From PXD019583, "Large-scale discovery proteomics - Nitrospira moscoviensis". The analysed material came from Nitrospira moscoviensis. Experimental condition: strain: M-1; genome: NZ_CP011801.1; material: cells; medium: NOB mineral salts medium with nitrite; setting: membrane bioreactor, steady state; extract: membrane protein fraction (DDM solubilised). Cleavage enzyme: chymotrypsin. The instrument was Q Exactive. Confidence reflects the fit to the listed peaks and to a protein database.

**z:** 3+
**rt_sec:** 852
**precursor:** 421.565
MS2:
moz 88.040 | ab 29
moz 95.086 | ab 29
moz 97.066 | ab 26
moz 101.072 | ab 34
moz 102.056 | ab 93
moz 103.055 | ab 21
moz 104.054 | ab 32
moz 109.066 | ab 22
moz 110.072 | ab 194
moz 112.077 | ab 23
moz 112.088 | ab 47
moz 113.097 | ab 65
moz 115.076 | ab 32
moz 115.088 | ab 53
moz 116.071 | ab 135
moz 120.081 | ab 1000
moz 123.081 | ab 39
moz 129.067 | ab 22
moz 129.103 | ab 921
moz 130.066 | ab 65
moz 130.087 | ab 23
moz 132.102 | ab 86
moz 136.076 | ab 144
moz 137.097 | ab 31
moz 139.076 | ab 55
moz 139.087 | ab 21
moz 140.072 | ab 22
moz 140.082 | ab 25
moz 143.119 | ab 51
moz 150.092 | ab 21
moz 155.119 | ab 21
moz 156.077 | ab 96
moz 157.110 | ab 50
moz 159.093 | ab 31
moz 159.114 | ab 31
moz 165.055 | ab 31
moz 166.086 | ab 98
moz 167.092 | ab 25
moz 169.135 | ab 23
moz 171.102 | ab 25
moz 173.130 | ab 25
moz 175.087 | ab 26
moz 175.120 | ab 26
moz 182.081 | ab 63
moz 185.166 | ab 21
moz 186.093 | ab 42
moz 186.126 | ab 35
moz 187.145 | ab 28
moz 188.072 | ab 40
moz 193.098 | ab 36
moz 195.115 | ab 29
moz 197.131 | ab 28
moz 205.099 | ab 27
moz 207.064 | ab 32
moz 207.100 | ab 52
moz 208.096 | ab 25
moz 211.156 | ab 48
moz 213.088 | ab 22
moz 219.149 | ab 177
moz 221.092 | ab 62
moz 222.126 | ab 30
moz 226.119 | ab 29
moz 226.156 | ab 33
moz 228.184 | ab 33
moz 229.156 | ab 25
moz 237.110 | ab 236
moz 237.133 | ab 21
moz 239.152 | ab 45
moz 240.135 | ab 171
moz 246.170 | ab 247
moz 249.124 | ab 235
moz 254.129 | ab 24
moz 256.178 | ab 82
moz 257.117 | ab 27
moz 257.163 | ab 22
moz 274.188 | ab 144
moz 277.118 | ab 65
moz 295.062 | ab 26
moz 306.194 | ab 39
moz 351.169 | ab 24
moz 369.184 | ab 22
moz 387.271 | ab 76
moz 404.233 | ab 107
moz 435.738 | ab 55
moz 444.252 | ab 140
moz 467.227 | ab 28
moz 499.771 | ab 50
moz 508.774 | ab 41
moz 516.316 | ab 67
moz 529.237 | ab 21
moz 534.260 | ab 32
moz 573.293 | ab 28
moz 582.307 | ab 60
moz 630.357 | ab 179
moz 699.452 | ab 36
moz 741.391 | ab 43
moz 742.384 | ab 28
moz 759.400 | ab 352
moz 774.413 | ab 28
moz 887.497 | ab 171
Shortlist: {"VFEKENERVL": "confident"}
Mods: none; Elemental formula: C56H91N15O18; Monoisotopic mass: 1261.6667 Da; Intensity explained: 35%; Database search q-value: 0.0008; Protein match: DNA-directed RNA polymerase subunit beta' (rpoC, A0A0K2G9J9); Precursor neutral mass: 1261.673 Da; Termini: one end was not made by the enzyme
Identified fragments: 132.102 = y1; 387.271 = y3; 516.316 = y4; 630.357 = y5; 759.400 = y6; 887.497 = y7; 444.252 = y7++; 508.774 = y8++; 582.307 = y9++; 741.391 = y6-H2O; 435.738 = y7-NH3++; 499.771 = y8-H2O++; 219.149 = a2; 529.237 = int ENER; 534.260 = int FEKE; 102.056 = imm(E); 112.088 = imm(R-NH3); 120.081 = imm(F)